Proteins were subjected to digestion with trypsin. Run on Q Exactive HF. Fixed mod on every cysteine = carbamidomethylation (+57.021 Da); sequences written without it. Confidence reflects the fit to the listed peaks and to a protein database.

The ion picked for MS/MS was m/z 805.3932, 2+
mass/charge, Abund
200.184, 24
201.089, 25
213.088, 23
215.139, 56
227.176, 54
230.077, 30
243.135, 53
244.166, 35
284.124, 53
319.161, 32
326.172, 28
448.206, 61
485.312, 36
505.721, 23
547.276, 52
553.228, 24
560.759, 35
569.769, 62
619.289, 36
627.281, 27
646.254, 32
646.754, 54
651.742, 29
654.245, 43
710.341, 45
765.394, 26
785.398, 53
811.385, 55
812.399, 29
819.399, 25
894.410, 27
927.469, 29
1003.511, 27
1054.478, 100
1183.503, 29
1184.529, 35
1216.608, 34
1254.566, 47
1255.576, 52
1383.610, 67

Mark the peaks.
319.161 is y3 +GDK | 448.206 is y4 +E | 547.276 is y5 +V | 710.341 is y6 +Y | 811.385 is y7 +T | 1054.478 is y9 +GW | 1254.566 is y11 +AE | 1383.610 is y12 +E | 227.176 is b2 +II | 1255.576 is y11 isotope

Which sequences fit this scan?
IIEAEGWTYVEGDK
How sure: 0.99
Other candidates: none close

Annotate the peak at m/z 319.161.
The signal at m/z 319.161 is annotated y3: the last 3 residues (GDK), charge 1+.

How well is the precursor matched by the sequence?
Theory gives m/z 805.3909; the error is then +2.9 ppm.